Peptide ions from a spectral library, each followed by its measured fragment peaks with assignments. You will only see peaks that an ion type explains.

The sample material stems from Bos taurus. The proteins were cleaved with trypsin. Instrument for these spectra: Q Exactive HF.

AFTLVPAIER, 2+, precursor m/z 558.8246
84.044 11 immonium E-H2O
86.097 98 immonium L/I
102.055 11 immonium E
120.081 47 immonium F
169.133 6 int. VP-CO
175.118 17 y1
187.144 11 int. TL-CO
191.117 21 a2
197.128 10 int. VP
215.138 19 int. TL
219.112 19 b2
249.122 7 int. FT
293.171 10 y5²⁺
302.148 15 b3-H2O
314.208 9 int. TLV
320.160 17 b3
415.234 15 b4-H2O
433.244 6 b4
514.299 7 b5-H2O
585.335 100 y5
684.407 24 y6
797.478 14 y7
898.532 19 y8
Confidence: 99%